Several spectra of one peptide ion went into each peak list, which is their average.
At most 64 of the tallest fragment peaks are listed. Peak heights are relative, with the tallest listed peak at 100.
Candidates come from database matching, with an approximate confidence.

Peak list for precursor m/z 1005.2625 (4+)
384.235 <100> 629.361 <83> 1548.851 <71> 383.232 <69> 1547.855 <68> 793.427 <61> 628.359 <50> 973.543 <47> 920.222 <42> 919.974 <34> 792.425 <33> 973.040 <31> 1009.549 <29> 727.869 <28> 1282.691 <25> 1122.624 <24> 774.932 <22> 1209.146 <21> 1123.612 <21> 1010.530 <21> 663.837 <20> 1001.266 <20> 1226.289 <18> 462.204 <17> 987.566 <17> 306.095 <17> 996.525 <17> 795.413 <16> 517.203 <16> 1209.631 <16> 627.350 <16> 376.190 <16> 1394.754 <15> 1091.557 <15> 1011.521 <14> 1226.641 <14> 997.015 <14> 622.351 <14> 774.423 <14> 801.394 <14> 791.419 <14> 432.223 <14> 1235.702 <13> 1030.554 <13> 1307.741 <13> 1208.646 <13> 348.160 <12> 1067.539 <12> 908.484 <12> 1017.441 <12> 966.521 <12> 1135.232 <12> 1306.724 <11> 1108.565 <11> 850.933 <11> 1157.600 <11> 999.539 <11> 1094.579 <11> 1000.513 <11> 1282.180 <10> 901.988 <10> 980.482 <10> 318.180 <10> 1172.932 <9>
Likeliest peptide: LLDPNRFHDFAQFVEEQKN(+0.98)YRPVADAVAMLLAGNK, good
Monoisotopic mass: 4017.0207 Da; Explained intensity: 27%; Source protein: RNA polymerase-associated protein RapA (rapA, P60240)
Peak assignments: y3 (318.180), y10 (987.566), y18(2+) (966.521), y19(2+) (1030.554), y22(2+) (1209.146), y23(2+) (1282.691), y32(3+) (1226.289), y32(4+) (919.974), b9 (1108.565), b11(2+) (663.837), b12(2+) (727.869), b13(2+) (801.394), b14(2+) (850.933), b28(3+) (1091.557), b29(3+) (1135.232), b30(3+) (1172.932), y13-NH3(2+) (628.359), y32(4+) isotope (920.222), y22(2+) isotope (1209.631), y32(3+) isotope (1226.641)

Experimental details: The sample is from Escherichia coli. Fragmentation technique: HCD.